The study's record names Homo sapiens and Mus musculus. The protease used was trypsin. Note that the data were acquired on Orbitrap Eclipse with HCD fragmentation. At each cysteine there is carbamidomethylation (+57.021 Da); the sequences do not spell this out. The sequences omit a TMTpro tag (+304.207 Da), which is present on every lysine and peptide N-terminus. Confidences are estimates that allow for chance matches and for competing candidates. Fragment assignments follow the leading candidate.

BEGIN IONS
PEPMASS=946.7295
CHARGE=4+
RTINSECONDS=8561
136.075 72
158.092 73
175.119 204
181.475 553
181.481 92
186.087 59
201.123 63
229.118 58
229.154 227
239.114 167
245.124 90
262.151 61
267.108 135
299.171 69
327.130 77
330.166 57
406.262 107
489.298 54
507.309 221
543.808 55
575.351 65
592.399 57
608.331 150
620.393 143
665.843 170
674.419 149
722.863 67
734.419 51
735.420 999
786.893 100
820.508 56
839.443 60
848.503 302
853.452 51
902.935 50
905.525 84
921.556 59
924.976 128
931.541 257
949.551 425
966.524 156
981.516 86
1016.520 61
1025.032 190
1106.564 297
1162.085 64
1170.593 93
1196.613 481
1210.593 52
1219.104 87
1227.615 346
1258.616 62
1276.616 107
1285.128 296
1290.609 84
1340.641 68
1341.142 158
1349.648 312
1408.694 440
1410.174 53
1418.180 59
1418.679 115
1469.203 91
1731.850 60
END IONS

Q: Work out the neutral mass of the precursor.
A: That works out to 3782.889 Da: (m/z − 1.00728) × 4.

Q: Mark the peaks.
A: 175.12 [y1], 262.15 [y2], 575.35 [y5], 674.42 [y6], 966.52 [y8], 1196.61 [y10], 1408.69 [y12], 839.44 [y14^2], 924.98 [y16^2], 981.52 [y17^2], 1025.03 [y18^2], 1106.56 [y19^2], 1170.59 [y20^2], 1227.62 [y21^2], 1285.13 [y22^2], 1349.65 [y23^2], 1418.18 [y24^2], 406.26 [b1], 507.31 [b2], 620.39 [b3], 735.42 [b4], 848.50 [b5], 949.55 [b6], 543.81 [b7^2], 608.33 [b8^2], 665.84 [b9^2], 722.86 [b10^2], 786.89 [b11^2], 158.09 [y1-NH3], 245.12 [y2-NH3], 1016.52 [y18-NH3^2], 1162.09 [y20-NH3^2], 1219.10 [y21-NH3^2], 1276.62 [y22-NH3^2], 1340.64 [y23-H2O^2], 1341.14 [y23-NH3^2], 489.30 [b2-H2O], 931.54 [b6-H2O], 902.94 [b13-H2O^2], 592.40 [a3], 820.51 [a5], 921.56 [a6], 201.12 [internal SI], 229.12 [internal ID], 239.11 [internal TH], 267.11 [internal HE], 330.17 [internal TID], 136.08 [imm. Y], 1418.68 [y24^2 M+1]

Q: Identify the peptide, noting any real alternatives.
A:
* TTIDLTHEDNQYSIGNLRPDTEYEVSLISR (prob. 99%)

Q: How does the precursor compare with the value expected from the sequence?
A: Against the calculated m/z of 946.7304, the error is -0.9 ppm.

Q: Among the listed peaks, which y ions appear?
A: y1, y2, y5, y6, y8, y10, y12, y14, y16, y17, y18, y19, y20, y21, y22, y23 and y24.

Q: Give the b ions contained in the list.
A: b1, b2, b3, b4, b5, b6, b7, b8, b9, b10 and b11.

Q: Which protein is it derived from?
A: Tenascin (Tnc, Q80YX1, Mus musculus), residues 847 to 876.